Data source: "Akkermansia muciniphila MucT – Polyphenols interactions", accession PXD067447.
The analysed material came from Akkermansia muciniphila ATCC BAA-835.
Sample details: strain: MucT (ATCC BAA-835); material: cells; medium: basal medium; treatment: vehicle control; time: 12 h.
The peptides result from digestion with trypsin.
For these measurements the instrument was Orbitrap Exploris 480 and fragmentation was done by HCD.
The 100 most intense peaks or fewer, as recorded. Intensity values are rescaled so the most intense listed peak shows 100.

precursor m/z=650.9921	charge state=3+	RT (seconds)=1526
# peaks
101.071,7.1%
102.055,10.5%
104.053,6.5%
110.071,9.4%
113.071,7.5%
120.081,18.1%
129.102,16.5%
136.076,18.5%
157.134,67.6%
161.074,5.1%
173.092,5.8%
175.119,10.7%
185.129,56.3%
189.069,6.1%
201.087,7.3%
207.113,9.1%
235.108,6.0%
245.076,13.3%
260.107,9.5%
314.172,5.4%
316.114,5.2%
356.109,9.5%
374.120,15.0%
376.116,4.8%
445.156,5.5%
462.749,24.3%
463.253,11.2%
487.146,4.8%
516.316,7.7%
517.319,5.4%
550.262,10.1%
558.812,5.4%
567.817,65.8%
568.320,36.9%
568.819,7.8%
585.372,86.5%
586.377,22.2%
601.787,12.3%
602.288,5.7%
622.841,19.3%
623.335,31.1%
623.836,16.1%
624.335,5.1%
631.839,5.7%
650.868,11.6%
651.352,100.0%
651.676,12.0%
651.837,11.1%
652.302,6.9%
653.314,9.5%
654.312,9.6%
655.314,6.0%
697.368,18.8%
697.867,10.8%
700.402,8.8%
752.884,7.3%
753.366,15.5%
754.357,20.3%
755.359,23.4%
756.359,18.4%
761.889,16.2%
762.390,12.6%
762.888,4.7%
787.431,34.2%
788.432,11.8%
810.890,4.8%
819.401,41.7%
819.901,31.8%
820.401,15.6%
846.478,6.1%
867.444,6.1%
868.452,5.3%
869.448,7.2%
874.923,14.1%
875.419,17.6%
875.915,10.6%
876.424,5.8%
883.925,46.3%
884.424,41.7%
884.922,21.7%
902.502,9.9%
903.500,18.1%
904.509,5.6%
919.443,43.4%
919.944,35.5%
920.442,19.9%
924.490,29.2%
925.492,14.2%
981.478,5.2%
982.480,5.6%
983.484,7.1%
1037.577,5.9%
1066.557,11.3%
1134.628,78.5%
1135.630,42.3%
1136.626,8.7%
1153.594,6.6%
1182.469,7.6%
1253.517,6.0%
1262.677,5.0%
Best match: LAEDEMQPLHSDPVLTR
Match probability: 0.99
Could also be: none close
Modifications: none; Molecular formula: C83H135N23O29S; Calculated mass: 1949.9517 Da; Explained intensity: 72%; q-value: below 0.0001; Source protein: non-specific serine/threonine protein kinase (Amuc_0080, B2ULD6); Position in protein: 299-315; Taxon: Akkermansia muciniphila; Measured neutral mass: 1949.954 Da; Order not fixed by the main ion series: P13-T16
Interpreted peaks: 175.12 -> y1; 585.37 -> y5; 700.40 -> y6; 787.43 -> y7; 924.49 -> y8; 462.75 -> y8^2+; 1037.58 -> y9; 1134.63 -> y10; 567.82 -> y10^2+; 1262.68 -> y11; 697.37 -> y12^2+; 761.89 -> y13^2+; 819.40 -> y14^2+; 883.93 -> y15^2+; 919.44 -> y16^2+; 185.13 -> b2; 314.17 -> b3; 558.81 -> y10-18^2+; 622.84 -> y11-18^2+; 623.34 -> y11-17^2+; 752.88 -> y13-18^2+; 810.89 -> y14-17^2+; 874.92 -> y15-18^2+; 157.13 -> a2; 173.09 -> int AE-28; 201.09 -> int AE; 245.08 -> int ED; 260.11 -> int MQ; 316.11 -> int AED; 356.11 -> int EDE-18; 374.12 -> int EDE; 376.12 -> int DEM; 445.16 -> int AEDE; 550.26 -> int PLHSD; 101.07 -> imm. Q; 102.06 -> imm. E; 104.05 -> imm. M; 110.07 -> imm. H; 463.25 -> y8^2+ M+1; 568.32 -> y10^2+ M+1; 568.82 -> y10^2+ M+2; 586.38 -> y5 M+1; 623.84 -> y11-17^2+ M+1; 624.34 -> y11-17^2+ M+2; 697.87 -> y12^2+ M+1; 762.39 -> y13^2+ M+1; 762.89 -> y13^2+ M+2; 788.43 -> y7 M+1; 819.90 -> y14^2+ M+1; 820.40 -> y14^2+ M+2; 875.42 -> y15-18^2+ M+1; 875.92 -> y15-18^2+ M+2; 876.42 -> y15-18^2+ M+3; 884.42 -> y15^2+ M+1; 884.92 -> y15^2+ M+2; 919.94 -> y16^2+ M+1; 920.44 -> y16^2+ M+2; 925.49 -> y8 M+1; 1135.63 -> y10 M+1; 1136.63 -> y10 M+2